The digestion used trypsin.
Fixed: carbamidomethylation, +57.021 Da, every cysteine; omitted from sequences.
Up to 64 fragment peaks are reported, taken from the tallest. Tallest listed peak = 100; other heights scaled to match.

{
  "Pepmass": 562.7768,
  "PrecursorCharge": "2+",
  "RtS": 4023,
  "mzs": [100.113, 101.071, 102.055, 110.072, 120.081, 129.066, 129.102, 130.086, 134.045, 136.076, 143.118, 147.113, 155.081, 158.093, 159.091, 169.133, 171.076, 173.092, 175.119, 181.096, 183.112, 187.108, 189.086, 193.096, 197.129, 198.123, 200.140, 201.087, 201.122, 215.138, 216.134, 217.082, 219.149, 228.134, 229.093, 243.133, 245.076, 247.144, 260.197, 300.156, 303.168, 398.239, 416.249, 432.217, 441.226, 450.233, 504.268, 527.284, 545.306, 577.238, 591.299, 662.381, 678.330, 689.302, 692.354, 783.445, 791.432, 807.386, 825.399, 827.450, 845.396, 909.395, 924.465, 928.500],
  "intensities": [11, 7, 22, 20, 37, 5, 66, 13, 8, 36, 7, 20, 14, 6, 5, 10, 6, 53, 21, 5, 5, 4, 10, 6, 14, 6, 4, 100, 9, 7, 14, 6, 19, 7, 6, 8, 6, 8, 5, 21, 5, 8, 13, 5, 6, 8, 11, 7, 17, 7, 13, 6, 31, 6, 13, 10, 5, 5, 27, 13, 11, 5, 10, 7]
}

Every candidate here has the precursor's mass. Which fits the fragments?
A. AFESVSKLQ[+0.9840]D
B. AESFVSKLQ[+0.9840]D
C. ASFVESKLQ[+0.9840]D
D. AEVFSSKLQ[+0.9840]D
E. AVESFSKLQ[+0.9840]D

D; AEVFSSKLQ[+0.9840]D.

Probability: 0.98
Peak labels: imm E (102.06), imm F (120.08), y1 (134.05), a2 (173.09), b2 (201.09), y2-H2O (245.08), b3 (300.16), internal SSK (303.17), internal SSKL (416.25), internal FSSK (450.23), y4 (504.27), y5 (591.30), y6 (678.33), y7-H2O (807.39), y7 (825.40), y8 (924.47)